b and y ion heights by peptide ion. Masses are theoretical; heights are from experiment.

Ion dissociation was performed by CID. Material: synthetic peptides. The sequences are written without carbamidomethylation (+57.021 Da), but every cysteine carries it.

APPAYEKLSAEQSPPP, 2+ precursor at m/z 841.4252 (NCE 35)
310.176	43	y3
397.208	21	y4
500.250	5	b5
525.267	13	y5
527.282	5	y10^2
579.295	5	b11^2
591.804	2	y11^2
629.293	10	b6
643.325	4	b12^2
654.309	13	y6
673.335	3	y12^2
725.346	25	y7
757.380	18	y14^2
757.388	18	b7
783.894	100	b15^2
805.907	21	y15^2
812.378	14	y8
870.472	8	b8
925.463	4	y9
957.504	34	b9
1028.541	17	b10
1053.557	10	y10
1157.584	20	b11
1182.600	4	y11
1285.642	46	b12
1345.663	4	y12
1372.674	80	b13
1416.701	1	y13
1469.727	13	b14
1513.753	7	y14

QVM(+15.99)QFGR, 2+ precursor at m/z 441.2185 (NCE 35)
175.119	5	y1
228.134	10	b2
232.140	100	y2
327.655	53	y5^2
375.170	12	b3
377.189	3	y6^2
379.209	68	y3
503.228	1	b4
507.267	80	y4
650.297	3	b5
654.303	43	y5
707.318	1	b6
753.371	1	y6

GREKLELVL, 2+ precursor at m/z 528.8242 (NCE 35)
214.130	2	b2
231.170	5	y2
236.137	1	b4^2
292.679	3	b5^2
343.172	3	b3
344.254	1	y3
357.201	6	b6^2
357.742	6	y6^2
413.743	22	b7^2
422.263	1	y7^2
463.277	100	b8^2
471.267	7	b4
500.314	1	y8^2
584.352	10	b5
586.381	1	y5
713.394	16	b6
714.476	5	y6
826.478	13	b7
843.519	1	y7
925.547	1	b8

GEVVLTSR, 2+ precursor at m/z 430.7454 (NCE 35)
175.119	2	y1
187.071	27	b2
238.645	1	y4^2
262.151	23	y2
286.140	50	b3
288.179	1	y5^2
337.713	32	y6^2
363.199	60	y3
385.208	62	b4
402.235	2	y7^2
476.283	100	y4
498.292	57	b5
575.351	96	y5
599.340	21	b6
674.420	64	y6
686.372	3	b7
803.462	1	y7